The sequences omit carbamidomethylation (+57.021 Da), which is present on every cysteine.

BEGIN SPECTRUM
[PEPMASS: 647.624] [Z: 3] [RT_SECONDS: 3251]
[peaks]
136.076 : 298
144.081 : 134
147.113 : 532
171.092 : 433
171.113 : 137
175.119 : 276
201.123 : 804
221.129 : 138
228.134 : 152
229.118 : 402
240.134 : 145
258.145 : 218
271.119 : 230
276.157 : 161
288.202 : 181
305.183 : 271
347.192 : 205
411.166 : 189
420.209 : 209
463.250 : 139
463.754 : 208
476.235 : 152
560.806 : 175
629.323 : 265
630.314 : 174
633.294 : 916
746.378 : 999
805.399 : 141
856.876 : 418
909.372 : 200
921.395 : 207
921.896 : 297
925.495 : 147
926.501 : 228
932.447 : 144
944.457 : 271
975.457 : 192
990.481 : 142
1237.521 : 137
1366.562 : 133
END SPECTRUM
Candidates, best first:
1) VEEEEERCQYLQ(deam)AEK (0.85)
Modifications: deamidation on Q12 | Share of listed intensity explained: 34% | Bonds covered: 6 of 14 | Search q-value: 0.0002 | Species: Mus musculus | Order taken from the database: E3-L11
Labelled peaks: 201.123: a2; 147.113: y1; 856.876: y13^2; 229.118: b2; 136.076: Y immonium; 921.896: y14^2 iso1; 258.145: y2-18; 921.395: y14^2; 347.192: y3; 276.157: y2; 476.235: y4

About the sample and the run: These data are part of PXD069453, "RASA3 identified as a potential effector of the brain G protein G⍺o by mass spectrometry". Organism: Mus musculus. Conditions of this sample: material: whole brain lysate immunoprecipitate; treatment: anti-Gαo IP, GTPγS; dose: 100 µM nucleotide; extract: gel plug in-gel tryptic digest. Cleavage enzyme: trypsin. The experiment used Q Exactive Plus as its mass spectrometer.